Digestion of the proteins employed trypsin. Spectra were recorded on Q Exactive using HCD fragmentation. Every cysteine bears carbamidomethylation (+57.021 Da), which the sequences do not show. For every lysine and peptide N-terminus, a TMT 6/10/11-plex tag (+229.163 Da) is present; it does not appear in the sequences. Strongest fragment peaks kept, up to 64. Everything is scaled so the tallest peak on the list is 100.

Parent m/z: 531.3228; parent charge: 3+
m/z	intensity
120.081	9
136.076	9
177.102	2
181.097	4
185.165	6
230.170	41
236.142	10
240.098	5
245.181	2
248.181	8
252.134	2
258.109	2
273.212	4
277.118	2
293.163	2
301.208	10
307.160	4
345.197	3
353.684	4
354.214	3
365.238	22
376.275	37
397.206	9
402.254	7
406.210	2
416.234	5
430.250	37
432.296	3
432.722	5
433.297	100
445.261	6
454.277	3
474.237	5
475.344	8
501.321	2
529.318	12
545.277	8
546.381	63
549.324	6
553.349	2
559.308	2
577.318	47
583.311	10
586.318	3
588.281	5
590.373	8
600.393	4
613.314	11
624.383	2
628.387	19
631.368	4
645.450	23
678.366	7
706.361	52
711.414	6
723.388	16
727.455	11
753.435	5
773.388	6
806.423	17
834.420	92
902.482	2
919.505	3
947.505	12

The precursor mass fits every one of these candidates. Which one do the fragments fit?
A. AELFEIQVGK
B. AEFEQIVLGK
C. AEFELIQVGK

Candidate B. Totals of matched b and y ions: 4 for A, 10 for B and 6 for C.

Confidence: 90%
Marked peaks: {"120.081": "immonium F", "230.170": "tag ion", "240.098": "EQ-H2O internal", "258.109": "EQ internal", "273.212": "a1", "277.118": "EF internal", "301.208": "b1", "376.275": "y1", "402.254": "a2", "430.250": "b2", "433.297": "y2", "546.381": "y3", "549.324": "a3", "559.308": "b3-H2O", "577.318": "b3", "645.450": "y4", "678.366": "a4", "706.361": "b4", "806.423": "a5", "834.420": "b5", "919.505": "a6", "947.505": "b6"}